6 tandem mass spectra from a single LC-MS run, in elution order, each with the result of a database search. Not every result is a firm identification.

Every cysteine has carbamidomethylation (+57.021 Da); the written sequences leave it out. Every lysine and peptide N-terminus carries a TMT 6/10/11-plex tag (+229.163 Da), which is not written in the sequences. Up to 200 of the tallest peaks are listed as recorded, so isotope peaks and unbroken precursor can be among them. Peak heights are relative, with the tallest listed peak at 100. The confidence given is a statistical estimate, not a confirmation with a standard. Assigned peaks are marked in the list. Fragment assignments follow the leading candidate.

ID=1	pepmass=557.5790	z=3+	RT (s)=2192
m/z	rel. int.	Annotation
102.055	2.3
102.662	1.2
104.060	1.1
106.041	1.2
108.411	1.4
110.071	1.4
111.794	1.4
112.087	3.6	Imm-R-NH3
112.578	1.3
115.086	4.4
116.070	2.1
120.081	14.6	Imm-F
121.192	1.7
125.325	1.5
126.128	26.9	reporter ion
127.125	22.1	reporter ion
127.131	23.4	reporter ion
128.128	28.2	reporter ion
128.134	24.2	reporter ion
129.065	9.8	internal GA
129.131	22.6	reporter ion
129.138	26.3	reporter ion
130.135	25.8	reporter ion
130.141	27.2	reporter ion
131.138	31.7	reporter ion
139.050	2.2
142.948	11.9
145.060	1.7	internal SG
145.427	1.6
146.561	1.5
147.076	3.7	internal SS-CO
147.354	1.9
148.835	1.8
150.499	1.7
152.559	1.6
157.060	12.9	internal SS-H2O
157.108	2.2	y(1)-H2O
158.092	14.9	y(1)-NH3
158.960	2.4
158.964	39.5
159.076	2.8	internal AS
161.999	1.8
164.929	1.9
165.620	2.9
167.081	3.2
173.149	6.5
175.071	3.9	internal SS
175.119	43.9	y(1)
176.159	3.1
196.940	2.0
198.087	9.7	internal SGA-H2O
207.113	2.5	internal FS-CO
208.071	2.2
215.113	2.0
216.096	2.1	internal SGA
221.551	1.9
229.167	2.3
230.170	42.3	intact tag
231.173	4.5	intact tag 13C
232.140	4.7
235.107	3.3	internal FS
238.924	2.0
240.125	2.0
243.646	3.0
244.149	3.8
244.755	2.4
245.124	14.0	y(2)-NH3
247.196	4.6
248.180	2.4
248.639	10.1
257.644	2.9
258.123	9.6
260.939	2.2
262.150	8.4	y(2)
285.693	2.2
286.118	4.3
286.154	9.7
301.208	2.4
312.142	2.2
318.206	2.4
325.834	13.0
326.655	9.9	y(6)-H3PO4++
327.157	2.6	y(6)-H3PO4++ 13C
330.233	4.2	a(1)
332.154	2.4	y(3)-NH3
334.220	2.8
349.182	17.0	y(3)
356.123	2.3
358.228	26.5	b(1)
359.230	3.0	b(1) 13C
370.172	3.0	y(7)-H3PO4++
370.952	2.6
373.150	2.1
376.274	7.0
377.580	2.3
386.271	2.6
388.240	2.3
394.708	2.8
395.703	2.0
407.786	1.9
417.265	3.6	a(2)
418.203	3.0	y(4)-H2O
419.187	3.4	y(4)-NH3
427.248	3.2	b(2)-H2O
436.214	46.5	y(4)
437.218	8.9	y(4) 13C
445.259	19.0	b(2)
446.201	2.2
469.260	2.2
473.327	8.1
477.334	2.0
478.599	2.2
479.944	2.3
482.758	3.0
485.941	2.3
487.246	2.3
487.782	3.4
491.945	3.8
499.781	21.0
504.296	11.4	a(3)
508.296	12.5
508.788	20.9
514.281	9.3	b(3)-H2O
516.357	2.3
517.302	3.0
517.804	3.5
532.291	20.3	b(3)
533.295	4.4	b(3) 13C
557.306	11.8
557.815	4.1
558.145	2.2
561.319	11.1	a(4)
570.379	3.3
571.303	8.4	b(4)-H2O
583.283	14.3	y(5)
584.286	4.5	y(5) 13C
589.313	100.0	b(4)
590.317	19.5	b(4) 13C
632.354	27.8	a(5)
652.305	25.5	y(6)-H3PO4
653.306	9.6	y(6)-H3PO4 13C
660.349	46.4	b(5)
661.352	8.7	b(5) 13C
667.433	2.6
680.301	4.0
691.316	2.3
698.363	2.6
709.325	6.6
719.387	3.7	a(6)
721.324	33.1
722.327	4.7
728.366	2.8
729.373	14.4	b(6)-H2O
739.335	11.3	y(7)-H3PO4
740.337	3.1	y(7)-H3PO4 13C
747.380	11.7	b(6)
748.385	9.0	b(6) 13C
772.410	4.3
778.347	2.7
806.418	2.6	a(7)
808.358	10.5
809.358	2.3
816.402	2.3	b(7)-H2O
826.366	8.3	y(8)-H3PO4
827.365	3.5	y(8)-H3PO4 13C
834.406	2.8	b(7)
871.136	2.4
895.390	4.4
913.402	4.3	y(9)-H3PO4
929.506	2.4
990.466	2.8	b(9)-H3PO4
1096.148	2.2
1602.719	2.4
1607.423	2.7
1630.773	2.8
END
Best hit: QSSGASSSS[Phospho]FSSSR
Estimated probability: 95%
Intensity explained: 69%
Bond coverage: 12 of 13
Species: Homo sapiens

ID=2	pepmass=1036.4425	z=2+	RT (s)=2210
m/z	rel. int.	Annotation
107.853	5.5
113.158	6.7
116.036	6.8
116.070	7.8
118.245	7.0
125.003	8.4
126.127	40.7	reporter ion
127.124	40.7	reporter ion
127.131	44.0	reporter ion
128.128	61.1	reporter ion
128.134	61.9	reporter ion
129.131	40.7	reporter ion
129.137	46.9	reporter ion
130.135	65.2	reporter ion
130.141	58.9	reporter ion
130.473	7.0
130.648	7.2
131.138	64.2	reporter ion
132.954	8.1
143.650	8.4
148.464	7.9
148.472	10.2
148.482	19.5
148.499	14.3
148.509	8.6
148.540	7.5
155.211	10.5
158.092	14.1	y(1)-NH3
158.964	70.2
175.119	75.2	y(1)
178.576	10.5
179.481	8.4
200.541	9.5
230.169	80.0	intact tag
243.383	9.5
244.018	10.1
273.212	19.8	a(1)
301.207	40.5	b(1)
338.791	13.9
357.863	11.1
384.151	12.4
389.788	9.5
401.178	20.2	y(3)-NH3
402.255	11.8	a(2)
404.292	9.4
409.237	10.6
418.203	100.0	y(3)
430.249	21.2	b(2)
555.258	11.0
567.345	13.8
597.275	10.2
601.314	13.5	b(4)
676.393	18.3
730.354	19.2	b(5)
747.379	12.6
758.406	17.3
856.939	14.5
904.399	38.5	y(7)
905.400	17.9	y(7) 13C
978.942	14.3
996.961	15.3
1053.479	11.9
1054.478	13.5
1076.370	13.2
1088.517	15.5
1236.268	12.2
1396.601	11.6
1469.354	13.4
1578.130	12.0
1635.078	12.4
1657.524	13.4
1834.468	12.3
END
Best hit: AENGERS[Phospho]DLEEDNER
Estimated probability: 99%
Intensity explained: 62%
Bond coverage: 7 of 14
Species: Homo sapiens

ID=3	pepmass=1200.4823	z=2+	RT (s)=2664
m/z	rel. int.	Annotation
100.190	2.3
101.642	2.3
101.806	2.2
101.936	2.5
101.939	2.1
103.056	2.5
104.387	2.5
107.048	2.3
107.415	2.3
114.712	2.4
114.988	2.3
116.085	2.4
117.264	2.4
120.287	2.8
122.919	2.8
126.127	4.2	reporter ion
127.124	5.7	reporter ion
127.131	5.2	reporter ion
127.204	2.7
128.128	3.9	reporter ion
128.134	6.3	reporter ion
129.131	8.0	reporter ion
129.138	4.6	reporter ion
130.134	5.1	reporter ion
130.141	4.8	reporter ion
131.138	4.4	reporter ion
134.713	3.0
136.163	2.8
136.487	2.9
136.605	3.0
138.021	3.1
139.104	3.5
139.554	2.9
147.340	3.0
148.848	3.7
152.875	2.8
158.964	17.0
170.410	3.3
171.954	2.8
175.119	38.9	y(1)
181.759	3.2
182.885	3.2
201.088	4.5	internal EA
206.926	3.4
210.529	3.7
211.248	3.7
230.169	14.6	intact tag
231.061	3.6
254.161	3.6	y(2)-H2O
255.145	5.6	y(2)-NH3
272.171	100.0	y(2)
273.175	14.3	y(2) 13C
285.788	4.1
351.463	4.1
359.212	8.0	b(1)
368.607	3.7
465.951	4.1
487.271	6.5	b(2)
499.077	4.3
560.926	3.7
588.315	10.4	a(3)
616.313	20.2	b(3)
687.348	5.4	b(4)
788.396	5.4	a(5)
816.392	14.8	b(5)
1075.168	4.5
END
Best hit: EQEAEPEEQEEDS[Phospho]SSDPR
Estimated probability: 35%
Competing matches: EQEAEPEEQEEDSS[Phospho]SDPR [35%]; EQEAEPEEQEEDSSS[Phospho]DPR [20%]
The doubt is over which residue is modified.
Species: Homo sapiens

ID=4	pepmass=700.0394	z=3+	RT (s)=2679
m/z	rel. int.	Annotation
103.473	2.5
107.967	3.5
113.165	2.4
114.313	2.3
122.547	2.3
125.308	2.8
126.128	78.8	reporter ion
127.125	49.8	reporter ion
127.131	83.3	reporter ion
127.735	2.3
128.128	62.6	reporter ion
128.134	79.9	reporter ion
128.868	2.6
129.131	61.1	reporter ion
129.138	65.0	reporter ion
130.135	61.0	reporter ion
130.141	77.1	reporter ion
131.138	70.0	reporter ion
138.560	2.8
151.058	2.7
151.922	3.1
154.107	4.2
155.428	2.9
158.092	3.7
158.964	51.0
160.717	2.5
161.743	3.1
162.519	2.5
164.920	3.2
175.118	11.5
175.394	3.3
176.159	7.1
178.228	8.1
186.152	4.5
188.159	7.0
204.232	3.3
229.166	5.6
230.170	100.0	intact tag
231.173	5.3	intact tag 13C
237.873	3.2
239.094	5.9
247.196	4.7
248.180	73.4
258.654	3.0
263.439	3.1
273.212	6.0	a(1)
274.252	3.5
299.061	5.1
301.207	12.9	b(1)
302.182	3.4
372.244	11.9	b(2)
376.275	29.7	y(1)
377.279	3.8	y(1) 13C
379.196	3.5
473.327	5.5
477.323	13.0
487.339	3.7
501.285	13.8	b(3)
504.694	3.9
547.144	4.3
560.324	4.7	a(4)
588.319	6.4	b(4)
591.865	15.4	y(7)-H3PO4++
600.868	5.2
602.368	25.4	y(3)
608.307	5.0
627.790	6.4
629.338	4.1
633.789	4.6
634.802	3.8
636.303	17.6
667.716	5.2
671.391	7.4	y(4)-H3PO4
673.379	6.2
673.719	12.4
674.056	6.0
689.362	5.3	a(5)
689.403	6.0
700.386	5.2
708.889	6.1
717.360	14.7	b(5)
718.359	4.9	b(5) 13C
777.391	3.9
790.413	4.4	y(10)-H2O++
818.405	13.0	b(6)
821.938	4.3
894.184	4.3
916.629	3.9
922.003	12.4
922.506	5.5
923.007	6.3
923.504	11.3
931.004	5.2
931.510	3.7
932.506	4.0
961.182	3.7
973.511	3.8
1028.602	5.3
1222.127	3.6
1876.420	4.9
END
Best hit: AAESETPGKS[Phospho]PEK
Estimated probability: 90%
Competing matches: AAESET[Phospho]PGKSPEK [10%]
The doubt is over which residue is modified.
Intensity explained: 67%
Bond coverage: 8 of 12
Species: Homo sapiens

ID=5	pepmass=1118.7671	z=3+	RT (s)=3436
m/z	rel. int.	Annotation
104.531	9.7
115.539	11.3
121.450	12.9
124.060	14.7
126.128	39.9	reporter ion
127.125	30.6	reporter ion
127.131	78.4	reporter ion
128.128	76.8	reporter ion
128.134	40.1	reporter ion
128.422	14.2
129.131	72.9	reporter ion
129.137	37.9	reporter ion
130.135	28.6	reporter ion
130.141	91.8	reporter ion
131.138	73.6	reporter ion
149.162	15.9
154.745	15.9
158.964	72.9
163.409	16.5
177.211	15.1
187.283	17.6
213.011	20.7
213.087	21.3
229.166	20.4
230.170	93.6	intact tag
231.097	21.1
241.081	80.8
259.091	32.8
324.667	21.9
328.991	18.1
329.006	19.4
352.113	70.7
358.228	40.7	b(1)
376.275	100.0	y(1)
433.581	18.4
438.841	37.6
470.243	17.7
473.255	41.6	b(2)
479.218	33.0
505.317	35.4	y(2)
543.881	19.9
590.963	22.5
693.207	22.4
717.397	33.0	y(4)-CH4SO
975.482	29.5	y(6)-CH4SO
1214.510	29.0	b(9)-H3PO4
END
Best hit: QDNDT[Phospho]GNEEQEEEEDDEEEM[Oxidation]EEK
Estimated probability: 60%

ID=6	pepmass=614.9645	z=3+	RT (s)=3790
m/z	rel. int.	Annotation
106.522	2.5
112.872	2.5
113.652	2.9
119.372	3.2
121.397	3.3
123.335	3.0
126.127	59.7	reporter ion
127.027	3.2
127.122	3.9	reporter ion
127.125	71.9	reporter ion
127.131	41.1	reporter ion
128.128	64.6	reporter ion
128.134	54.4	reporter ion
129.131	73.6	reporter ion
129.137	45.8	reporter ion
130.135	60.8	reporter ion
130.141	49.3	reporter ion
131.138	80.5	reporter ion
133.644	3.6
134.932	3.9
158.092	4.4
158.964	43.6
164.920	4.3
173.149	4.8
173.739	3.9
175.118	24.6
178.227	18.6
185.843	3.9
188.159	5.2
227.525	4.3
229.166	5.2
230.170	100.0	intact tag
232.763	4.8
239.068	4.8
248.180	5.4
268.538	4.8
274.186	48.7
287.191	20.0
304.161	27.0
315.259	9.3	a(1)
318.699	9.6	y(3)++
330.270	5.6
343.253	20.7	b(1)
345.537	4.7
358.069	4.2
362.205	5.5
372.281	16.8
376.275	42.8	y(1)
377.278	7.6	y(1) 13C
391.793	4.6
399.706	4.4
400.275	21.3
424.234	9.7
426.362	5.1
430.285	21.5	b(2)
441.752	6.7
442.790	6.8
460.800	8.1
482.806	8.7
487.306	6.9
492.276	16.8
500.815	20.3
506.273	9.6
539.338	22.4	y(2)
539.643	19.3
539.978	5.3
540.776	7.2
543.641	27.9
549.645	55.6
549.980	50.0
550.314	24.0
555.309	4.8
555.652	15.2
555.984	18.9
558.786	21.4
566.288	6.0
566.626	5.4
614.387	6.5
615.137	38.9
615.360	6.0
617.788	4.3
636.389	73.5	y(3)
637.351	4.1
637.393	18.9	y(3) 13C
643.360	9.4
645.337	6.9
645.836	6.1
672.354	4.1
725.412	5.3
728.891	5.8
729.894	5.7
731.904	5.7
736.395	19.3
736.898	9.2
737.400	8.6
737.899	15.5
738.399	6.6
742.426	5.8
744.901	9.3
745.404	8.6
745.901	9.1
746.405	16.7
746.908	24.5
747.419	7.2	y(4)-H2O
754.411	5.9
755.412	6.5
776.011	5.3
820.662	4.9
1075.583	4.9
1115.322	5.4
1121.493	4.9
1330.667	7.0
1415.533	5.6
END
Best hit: LSS[Phospho]S[Phospho]ASREPYK
Estimated probability: 40%
Competing matches: LSS[Phospho]SAS[Phospho]REPYK [25%]; LSSS[Phospho]AS[Phospho]REPYK [25%]
The doubt is over which residue is modified.
Species: Homo sapiens

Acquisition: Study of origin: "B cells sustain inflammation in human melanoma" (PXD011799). Source species: Homo sapiens. The study asks how melanoma-secreted factors change tumor-associated and peripheral blood B cells. EBV-immortalized B cells from melanoma patients were cultured in autologous melanoma-conditioned medium or control (mock) medium and profiled by TMT-labelled proteomics and phosphoproteomics alongside RNA-seq. Conditions of this sample: material: EBV-immortalized B cells (peripheral blood and tumor-associated); extract: TiO2 phosphopeptide enrichment; fraction: 9. Cleavage enzyme: trypsin. Run on Orbitrap Fusion Lumos, fragmented with HCD.